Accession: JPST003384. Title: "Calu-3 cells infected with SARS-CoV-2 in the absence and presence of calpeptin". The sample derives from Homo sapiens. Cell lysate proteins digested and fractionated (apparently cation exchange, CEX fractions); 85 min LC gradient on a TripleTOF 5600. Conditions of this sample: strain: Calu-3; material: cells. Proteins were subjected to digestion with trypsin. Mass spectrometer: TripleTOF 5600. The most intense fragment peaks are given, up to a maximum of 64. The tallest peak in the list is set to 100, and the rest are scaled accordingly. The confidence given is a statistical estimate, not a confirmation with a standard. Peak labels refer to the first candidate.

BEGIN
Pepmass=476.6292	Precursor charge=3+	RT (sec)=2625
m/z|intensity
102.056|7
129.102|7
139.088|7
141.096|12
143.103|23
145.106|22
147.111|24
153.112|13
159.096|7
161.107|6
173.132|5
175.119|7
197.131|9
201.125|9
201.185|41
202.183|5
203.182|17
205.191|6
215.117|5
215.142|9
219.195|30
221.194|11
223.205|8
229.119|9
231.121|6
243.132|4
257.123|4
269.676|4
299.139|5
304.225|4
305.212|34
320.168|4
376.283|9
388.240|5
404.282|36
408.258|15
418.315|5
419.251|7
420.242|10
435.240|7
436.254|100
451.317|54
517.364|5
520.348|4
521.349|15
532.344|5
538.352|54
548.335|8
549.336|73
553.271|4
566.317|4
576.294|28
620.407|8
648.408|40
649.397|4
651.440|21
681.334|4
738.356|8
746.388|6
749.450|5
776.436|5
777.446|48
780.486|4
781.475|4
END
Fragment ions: 451.317 = y1 +K(+304.21); 538.352 = y2 +S; 269.676 = y2^2; 651.440 = y3 +L; 780.486 = y4 +E; 436.254 = b1 +(+304.21)-M; 549.336 = b2 +L; 648.408 = b3 +V; 777.446 = b4 +E; 520.348 = y2-H2O; 408.258 = a1; 521.349 = a2; 620.407 = a3; 749.450 = a4; 201.125 = int. LS; 229.119 = int. VE; 102.056 = immonium E; 305.212 = whole tag
Proposed peptides:
1. (+304.21)-MLVELSK(+304.21) (95%)
Modifications: an iTRAQ 8-plex tag on the N-terminus and an iTRAQ 8-plex tag on K7
Molecular formula: C50[13C]14H114N14[15N]2O17S
Monoisotopic mass: 1426.8679 Da
Precursor mass error: -1.5 ppm
Intensity explained: 52%
Backbone bonds with an ion: 6 of 6
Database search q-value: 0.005
Protein match: T-complex protein 1 subunit delta (CCT4, P50991)
Position in protein: 90-96
Protein's organism: Homo sapiens
Order not fixed by the main ion series: none